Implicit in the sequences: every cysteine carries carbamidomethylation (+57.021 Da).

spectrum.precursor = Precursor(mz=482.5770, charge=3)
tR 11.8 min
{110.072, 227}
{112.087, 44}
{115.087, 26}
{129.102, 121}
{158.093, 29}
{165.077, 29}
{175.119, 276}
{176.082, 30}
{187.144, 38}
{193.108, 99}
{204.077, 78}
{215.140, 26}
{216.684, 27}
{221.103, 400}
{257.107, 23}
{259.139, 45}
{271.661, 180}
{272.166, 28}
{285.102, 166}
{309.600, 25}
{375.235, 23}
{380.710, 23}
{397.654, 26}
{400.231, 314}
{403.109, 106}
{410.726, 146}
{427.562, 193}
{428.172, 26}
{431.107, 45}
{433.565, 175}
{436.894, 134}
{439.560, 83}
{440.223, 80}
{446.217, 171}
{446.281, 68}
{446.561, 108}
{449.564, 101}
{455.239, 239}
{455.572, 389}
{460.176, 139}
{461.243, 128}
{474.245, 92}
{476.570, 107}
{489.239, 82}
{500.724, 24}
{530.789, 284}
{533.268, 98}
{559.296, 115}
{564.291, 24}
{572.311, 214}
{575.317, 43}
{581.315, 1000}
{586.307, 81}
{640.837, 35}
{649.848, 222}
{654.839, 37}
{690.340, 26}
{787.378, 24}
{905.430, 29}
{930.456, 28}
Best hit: M[Oxidation]HTLTRDEAVTR (prob. 99%)
PTMs: oxidation on M1
Elemental formula: C58H100N20O21S
Calculated mass: 1444.7093 Da
Precursor error: -0.1 ppm
Share of listed intensity explained: 50%
From protein: Aminopeptidase N (FRAAL1606, Q0RQB5)
Precursor neutral mass: 1444.709 Da
Peak annotations: 110.072 (H immonium), 112.087 (R-NH3 immonium), 158.093 (y1-NH3), 175.119 (y1), 221.103 (b2-CH4SO), 257.107 (a2), 259.139 (y2-NH3), 285.102 (b2), 375.235 (y3), 433.565 (y11³⁺), 461.243 (precursor-CH4SO³⁺), 474.245 (y8²⁺), 476.570 (precursor-H2O³⁺), 500.724 (b8²⁺), 530.789 (y9²⁺), 572.311 (y10-H2O²⁺), 575.317 (y5), 581.315 (y10²⁺), 640.837 (y11-H2O²⁺), 649.848 (y11²⁺), 690.340 (y6), 930.456 (y8-NH3)

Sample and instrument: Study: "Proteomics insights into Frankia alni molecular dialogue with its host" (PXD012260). The sample material stems from Frankia alni ACN14a. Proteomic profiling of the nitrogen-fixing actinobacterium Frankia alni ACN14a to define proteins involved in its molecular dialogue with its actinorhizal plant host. Recorded for this sample: strain: ACN14a. The proteins underwent trypsin digestion. Note that the instrument was Q Exactive.